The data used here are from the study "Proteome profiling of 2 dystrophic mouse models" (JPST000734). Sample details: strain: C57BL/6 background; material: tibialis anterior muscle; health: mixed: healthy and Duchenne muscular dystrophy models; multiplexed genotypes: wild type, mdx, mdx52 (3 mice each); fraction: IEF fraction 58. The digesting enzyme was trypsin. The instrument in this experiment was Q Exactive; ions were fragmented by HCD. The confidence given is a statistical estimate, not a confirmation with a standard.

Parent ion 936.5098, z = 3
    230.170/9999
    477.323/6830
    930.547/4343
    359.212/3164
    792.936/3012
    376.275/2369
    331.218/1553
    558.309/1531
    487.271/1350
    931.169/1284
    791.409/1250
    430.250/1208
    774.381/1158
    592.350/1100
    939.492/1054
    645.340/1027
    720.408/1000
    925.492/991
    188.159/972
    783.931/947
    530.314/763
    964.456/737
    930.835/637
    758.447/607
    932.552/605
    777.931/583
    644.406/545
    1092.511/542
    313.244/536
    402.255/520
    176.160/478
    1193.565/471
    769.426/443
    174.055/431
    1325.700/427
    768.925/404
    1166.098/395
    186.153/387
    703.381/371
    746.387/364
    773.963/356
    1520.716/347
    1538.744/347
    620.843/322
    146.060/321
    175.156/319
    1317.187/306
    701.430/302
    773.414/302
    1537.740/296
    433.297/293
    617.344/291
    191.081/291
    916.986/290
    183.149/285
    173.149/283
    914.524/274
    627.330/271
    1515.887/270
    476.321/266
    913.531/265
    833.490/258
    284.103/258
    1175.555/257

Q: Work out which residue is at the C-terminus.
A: K = lysine.

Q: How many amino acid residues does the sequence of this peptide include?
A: 19 residues in total.

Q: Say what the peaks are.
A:
376.28  y1 +K(tmt)
477.32  y2 +T
592.35  y3 +D
720.41  y4 +Q
833.49  y5 +I
930.55  y6 +P
644.41  y7(2+) +K(tmt)
701.43  y8(2+) +N
1515.89  y9 +N
758.45  y9(2+)
359.21  b1 +(tmt)-E
430.25  b2 +A
487.27  b3 +G
558.31  b4 +A
645.34  b5 +S
774.38  b6 +E
964.46  b7 +W(kyn)
1092.51  b8 +Q
1193.57  b9 +T
1520.72  b12 +VNN
939.49  b13(2+) +K(tmt)
1166.10  b17(2+)
703.38  y4-17
627.33  b5-18
1175.56  b9-18
331.22  a1
402.26  a2
530.31  a4
617.34  a5
746.39  a6
930.84  prec-17(3+)
230.17  intact tag
931.17  prec-17(3+)+i

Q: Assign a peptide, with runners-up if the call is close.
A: (tmt)-EAGASEW(kyn)QTVNNK(tmt)PIQDTK(tmt) - probable

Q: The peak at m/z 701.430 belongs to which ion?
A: m/z 701.430 corresponds to y8(2+), i.e. the last 8 residues (NKPIQDTK), charge 2+.

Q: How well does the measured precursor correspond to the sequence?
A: Taking 936.5096 as the calculated m/z, the error equals +0.2 ppm.